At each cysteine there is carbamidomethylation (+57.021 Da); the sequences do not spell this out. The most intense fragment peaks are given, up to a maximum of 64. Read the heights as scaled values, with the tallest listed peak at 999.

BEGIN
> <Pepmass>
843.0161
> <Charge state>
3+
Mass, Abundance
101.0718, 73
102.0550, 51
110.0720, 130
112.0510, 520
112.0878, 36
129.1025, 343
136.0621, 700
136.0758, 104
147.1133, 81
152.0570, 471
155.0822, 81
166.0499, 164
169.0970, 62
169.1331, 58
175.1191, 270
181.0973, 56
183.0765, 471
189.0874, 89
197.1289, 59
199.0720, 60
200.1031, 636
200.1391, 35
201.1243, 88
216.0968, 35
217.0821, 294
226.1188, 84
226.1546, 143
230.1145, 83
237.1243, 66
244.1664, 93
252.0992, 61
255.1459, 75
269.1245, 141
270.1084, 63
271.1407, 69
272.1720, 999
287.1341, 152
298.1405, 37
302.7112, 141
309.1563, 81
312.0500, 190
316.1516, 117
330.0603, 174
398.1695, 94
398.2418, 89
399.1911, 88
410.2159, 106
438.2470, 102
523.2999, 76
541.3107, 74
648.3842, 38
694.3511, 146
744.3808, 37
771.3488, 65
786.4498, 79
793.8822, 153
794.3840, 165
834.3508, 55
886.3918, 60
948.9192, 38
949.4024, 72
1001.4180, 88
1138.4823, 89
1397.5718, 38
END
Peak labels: nothing assigned
Top candidate: no confident match
Precursor neutral mass: 2526.026 Da

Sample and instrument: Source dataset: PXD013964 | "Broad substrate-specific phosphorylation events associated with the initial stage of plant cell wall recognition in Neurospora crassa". Sample species: Neurospora crassa. Sample conditions: strain: FGSC 2489; genotype: wild type; medium: Vogel's salts, pre-grown on 2% sucrose; treatment: cellobiose; dose: 0.5%; time: 2 minute; extract: IMAC phosphopeptide enrichment. MS/MS acquired on Q Exactive.